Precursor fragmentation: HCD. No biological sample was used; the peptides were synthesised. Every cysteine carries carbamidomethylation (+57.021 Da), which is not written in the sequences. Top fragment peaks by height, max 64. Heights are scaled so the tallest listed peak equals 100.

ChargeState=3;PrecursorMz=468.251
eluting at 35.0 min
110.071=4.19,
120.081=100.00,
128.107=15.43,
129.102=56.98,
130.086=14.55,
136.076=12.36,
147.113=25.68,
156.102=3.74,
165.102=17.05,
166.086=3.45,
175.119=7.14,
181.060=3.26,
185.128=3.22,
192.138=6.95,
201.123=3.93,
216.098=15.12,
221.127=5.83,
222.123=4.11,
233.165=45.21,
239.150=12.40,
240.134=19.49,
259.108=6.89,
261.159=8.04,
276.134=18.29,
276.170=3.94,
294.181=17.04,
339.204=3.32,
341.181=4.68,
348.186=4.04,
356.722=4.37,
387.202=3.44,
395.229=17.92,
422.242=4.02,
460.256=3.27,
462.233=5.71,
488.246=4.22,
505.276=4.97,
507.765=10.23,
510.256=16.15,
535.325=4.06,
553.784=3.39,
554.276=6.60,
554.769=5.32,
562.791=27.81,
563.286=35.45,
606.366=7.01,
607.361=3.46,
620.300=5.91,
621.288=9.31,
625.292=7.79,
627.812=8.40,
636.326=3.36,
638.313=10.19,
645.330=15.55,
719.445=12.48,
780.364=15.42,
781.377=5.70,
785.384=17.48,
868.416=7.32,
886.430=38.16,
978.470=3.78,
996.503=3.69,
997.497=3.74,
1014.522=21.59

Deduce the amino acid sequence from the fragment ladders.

The 3+ precursor at m/z 468.251 corresponds to a neutral mass of 1401.731 Da.

y series, C-terminal residue first, counted from water plus a proton (19.018):
y1 147.113: +128.095 = K
y2 294.181: +147.068 = F
y3 395.229: +101.048 = T
y4 510.256: +115.027 = D
y5 638.313: +128.057 = Q
y6 785.384: +147.071 = F
y7 886.430: +101.046 = T
y8 1014.522: +128.092 = K
Last y ion to whole peptide (MH+): 388.22 = a gap, left open

Putting the steps together: <388.22>KTFQDTFK. This is not a full sequence.

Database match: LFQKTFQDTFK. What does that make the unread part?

Gap 388.22 -> LFQ (388.211)
Its calculated mass is 1401.729 Da, and the precursor gives 1401.731.

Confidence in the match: 0.99
Fragment assignments: 147.113 y1, 294.181 y2, 395.229 y3, 510.256 y4, 638.313 y5, 785.384 y6, 886.430 y7, 1014.522 y8, 507.765 y8²⁺, 645.330 y10²⁺, 261.159 b2, 129.102 y1-H2O, 130.086 y1-NH3, 276.170 y2-H2O, 620.300 y5-H2O, 621.288 y5-NH3, 868.416 y7-H2O, 997.497 y8-NH3, 562.791 y9-H2O²⁺, 563.286 y9-NH3²⁺, 636.326 y10-H2O²⁺, 233.165 a2, 276.134 internal FQ, 505.276 internal FQKT, 120.081 imm(F)